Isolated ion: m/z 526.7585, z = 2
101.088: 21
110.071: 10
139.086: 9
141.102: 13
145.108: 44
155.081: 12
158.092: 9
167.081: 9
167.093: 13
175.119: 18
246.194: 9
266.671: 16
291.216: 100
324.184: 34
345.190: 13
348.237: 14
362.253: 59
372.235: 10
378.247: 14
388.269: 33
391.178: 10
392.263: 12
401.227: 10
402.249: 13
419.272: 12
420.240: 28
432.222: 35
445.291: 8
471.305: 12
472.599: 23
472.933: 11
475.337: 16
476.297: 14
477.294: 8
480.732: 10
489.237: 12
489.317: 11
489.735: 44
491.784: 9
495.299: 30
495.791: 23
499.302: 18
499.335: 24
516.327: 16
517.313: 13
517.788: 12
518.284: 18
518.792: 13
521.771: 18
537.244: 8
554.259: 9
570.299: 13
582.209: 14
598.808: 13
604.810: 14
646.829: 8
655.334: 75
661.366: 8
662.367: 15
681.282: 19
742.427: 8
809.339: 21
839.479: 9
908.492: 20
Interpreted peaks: cleaved tag = 145.11, y1-NH3 = 158.09, y1 = 175.12, b2 = 372.24, b3 = 471.31, y4 = 582.21, y5 = 681.28, y6 = 809.34
Interpretation: [iTRAQ4plex]-VQVC[Carbamidomethyl]SC[Carbamidomethyl]R (prob. 0.90)
Formula: C38[13C]3H73N14[15N]O13S2
Theoretical neutral mass: 1051.5025 Da
Precursor mass error: -0.0 ppm
Explained intensity: 12%
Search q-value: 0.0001
Protein match: Cadherin-13 (CDH13, P55290)
Taxon: Homo sapiens
Neutral mass: 1051.502 Da

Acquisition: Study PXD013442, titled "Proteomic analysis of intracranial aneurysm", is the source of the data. The sample originates from Homo sapiens. Pooled tissue disrupted in liquid nitrogen, lysed in 0.5% SDS/100 mM TEAB, BCA assay; serum pooled and depleted with MARS-14 column; iTRAQ labelling; LC-MS/MS on LTQ Orbitrap. Recorded for this sample: material: brain vessel tissue; groups in itraq mix: control and three intracranial aneurysm subgroups (pooled). The digest was prepared with trypsin. Precursors were fragmented using HCD; instrument: LTQ Orbitrap.